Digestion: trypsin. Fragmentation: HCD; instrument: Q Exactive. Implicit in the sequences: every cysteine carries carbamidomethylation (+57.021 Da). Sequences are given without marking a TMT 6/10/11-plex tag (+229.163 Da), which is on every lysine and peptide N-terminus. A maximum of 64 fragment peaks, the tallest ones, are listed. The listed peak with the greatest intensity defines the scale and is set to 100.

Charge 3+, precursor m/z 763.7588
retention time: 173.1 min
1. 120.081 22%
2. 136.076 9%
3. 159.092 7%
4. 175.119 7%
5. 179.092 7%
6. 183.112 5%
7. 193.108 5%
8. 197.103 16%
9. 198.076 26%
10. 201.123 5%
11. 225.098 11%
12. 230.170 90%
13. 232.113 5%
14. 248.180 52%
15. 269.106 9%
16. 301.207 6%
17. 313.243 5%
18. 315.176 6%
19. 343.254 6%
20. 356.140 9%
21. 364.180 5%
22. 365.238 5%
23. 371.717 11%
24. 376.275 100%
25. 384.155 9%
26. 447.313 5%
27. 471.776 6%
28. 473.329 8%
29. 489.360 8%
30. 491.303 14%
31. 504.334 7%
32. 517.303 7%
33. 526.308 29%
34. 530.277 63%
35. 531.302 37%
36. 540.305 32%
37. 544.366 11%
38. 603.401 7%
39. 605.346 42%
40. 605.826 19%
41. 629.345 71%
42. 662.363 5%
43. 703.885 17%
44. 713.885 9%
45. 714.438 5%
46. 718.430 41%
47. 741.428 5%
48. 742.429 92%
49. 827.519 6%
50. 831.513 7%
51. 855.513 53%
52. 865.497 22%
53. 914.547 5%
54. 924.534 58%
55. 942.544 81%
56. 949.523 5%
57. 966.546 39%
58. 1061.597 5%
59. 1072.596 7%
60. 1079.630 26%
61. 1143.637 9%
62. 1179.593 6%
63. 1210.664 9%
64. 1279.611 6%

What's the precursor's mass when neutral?
First m/z − 1.00728, then × 3: 2288.255 Da.

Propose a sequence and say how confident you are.
ANDVLLSHMITFLNDK
Reliability: secure, 99%
Other possibilities: none close

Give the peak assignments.
y1: 376.275
y2: 491.303
y3: 605.346
y4: 718.430
y5: 865.497
y6: 966.546
y7: 1079.630
b1: 301.207
b3: 530.277
b4: 629.345
b5: 742.429
b6: 855.513
b7: 942.544
b8++: 540.305
b9++: 605.826
b10++: 662.363
y6-NH3: 949.523
b7-H2O: 924.534
b8-H2O: 1061.597
b8-H2O++: 531.302
b11-H2O++: 703.885
a5: 714.438
a6: 827.519
a7: 914.547
int LS-H2O: 183.112
int SH-CO: 197.103
int LS: 201.123
int SH: 225.098
int HM: 269.106
int SHM: 356.140
Imm-F: 120.081
tag ion: 230.170

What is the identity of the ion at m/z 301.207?
The signal at m/z 301.207 corresponds to b1, namely the first residue (A), charge 1+.

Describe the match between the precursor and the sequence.
m/z (calc) = 763.7608; error = -2.6 ppm.

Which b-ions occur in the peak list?
b1, b3, b4, b5, b6, b7, b8, b9 and b10.

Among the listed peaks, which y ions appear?
y1, y2, y3, y4, y5, y6 and y7.